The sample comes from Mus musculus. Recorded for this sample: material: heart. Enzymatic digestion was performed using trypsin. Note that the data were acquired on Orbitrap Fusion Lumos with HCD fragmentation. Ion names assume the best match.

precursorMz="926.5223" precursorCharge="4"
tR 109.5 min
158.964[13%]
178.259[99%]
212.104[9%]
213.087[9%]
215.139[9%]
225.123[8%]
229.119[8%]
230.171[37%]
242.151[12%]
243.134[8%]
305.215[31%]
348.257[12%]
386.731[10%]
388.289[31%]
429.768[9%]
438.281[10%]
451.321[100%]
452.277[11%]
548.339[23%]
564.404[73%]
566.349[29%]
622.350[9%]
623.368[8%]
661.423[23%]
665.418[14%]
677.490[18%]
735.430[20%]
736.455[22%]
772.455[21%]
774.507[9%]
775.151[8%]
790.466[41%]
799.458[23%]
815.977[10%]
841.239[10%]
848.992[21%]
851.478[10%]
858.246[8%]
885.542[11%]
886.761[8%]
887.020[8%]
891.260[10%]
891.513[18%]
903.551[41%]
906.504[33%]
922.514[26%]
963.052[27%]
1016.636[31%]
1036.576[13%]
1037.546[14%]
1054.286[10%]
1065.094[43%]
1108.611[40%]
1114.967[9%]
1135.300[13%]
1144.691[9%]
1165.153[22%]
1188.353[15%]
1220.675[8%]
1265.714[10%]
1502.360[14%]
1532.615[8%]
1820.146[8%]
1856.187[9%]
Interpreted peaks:
y_1 +K(+304.21) 451.321
y_2 +D 566.349
y_3 +V 665.418
y_4 +A 736.455
y_5 +D 851.478
y_6 +A 922.514
y_7 +D 1037.546
y_8^2+ +K(+304.21) 735.430
y_9^2+ +Q 799.458
y_10^2+ +V 848.992
y_11^2+ +D 906.504
y_12^2+ +L 963.052
y_13^2+ +F 1036.576
y_14^2+ +G 1065.094
y_15^2+ +S 1108.611
y_16^2+ +L 1165.153
b_2 +EL 243.134
b_4 +K(+304.21)D 790.466
b_5 +L 903.551
b_5^2+ 452.277
b_6 +L 1016.636
b_7 +Q 1144.691
b_8^2+ +T 623.368
y_2-H2O 548.339
y_17-H2O^2+ 1220.675
b_2-H2O 225.123
b_4-H2O 772.455
b_4-H2O^2+ 386.731
b_5-H2O 885.542
a_2 215.139
DL internal 229.119
LQ internal 242.151
LK(+304.21)D internal 661.423
LK(+304.21)DL internal 774.507
cleaved tag 305.215
Suggested sequence: ELK(+304.21)DLLQTELSGFLDVQK(+304.21)DADAVDK(+304.21) [firm]
PTMs: a TMTpro tag on K3, a TMTpro tag on K18 and a TMTpro tag on K25
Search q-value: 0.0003
Source protein: Protein S100-A1 (S100a1, P56565)
Species: Mus musculus
Neutral mass: 3702.060 Da